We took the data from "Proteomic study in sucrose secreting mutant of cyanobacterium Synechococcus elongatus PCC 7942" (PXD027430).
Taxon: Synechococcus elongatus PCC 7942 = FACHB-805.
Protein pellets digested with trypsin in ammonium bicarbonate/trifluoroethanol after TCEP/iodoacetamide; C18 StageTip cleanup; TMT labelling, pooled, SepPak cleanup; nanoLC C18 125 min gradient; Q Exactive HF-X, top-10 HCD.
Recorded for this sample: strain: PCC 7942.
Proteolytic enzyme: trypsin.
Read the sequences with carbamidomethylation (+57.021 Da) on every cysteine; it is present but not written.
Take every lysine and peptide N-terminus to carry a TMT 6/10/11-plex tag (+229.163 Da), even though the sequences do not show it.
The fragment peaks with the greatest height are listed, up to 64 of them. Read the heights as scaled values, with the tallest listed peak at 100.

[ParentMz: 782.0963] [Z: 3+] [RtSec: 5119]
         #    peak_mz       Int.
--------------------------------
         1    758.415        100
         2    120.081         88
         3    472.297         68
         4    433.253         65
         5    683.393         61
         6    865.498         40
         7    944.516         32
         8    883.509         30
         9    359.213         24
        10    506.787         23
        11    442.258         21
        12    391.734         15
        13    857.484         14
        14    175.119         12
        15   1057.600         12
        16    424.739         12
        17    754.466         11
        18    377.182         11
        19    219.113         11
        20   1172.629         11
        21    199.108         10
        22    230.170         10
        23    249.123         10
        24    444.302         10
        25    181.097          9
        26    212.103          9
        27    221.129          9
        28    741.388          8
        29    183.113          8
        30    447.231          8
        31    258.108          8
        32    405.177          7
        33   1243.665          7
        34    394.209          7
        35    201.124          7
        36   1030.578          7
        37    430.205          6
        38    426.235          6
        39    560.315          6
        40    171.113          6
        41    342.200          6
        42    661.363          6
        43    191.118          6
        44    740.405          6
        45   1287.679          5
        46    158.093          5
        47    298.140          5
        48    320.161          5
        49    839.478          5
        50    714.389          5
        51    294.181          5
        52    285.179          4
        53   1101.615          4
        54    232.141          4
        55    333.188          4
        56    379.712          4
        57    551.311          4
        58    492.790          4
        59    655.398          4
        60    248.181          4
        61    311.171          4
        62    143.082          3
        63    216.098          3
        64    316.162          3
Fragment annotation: y7 (758.415), immonium F (120.081), b2 (472.297), b4 (683.393), b6-18 (865.498), y9 (944.516), b6 (883.509), b1 (359.213), y8 (857.484), y1 (175.119), y10 (1057.600), internal FA (219.113), internal PT (199.108), cleaved tag (230.170), internal TF (249.123), a2 (444.302), internal PT-18 (181.097), internal PN (212.103), internal TF-28 (221.129), y7-17 (741.388), internal VT-18 (183.113), y4 (447.231), internal AAD (258.108), internal FAAD (405.177), y12 (1243.665), internal VT (201.124), b7 (1030.578), y4-17 (430.205), internal PTIN (426.235), y5 (560.315), internal PT-28 (171.113), y6 (661.363), internal FA-28 (191.118), y7-18 (740.405), b10 (1287.679), y1-17 (158.093), internal TFA (320.161), y8-18 (839.478), b8 (1101.615), y2 (232.141), y3 (333.188), y7^2 (379.712), a4 (655.398), internal PNV (311.171), internal AA (143.082), internal NT (216.098), y3-17 (316.162)
Possible peptides: {"EIPNVTFAADLSVPTINTGR": 0.99}
Calculated mass: 2343.2637 Da
Precursor mass error: +1.4 ppm
Intensity explained: 77%
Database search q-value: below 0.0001
Observed mass: 2343.267 Da
Residues whose order the peaks leave open: P3-N4, V5-T6, A9-D10